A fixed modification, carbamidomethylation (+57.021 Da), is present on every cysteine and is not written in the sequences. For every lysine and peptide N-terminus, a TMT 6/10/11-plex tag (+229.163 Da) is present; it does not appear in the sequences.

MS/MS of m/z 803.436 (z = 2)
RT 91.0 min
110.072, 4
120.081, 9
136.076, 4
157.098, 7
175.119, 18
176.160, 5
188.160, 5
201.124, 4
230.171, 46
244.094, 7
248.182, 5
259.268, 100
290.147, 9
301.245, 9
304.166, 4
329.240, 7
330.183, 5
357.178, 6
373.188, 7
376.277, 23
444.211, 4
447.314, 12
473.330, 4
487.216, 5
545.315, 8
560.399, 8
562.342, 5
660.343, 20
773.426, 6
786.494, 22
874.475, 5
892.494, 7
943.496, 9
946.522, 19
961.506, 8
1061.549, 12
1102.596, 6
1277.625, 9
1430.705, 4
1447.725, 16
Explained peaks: 175.12 (y1 +R), 290.15 (y2 +D), 946.52 (y8), 1061.55 (y9 +D), 1277.63 (y11 +TD), 329.24 (b1 +V), 545.32 (b3 +TD), 660.34 (b4 +D), 773.43 (b5 +L), 874.48 (b6 +T), 961.51 (b7 +S), 943.50 (b7-H2O), 301.25 (a1), 230.17 (whole tag)
Best match: VTDDLTSLLEDR
Match confidence: 0.90
PTMs: only the fixed ones; Chemical formula: C65[13C]4H117N16[15N]O26; Intensity explained: 39%; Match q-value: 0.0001; Protein's organism: Bacillus subtilis; Measured neutral mass: 1604.857 Da; Order taken from the database: T2-D3, L8-E10

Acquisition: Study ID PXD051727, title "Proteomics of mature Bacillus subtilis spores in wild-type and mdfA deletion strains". The specimen is from Bacillus subtilis PY79. Spores lysed in 8 M urea, reduced with TCEP, alkylated with chloroacetamide, digested with LysC and trypsin, C18 desalted, TMT10plex labelled, high-pH reversed-phase fractionated into 8 fractions; nano-UPLC C18 with Orbitrap Fusion Lumos HCD data-dependent acquisition. Experimental condition: strain: PY79; material: mature spores; extract: high pH reversed-phase peptide fraction; fraction: 3. The proteins underwent trypsin digestion.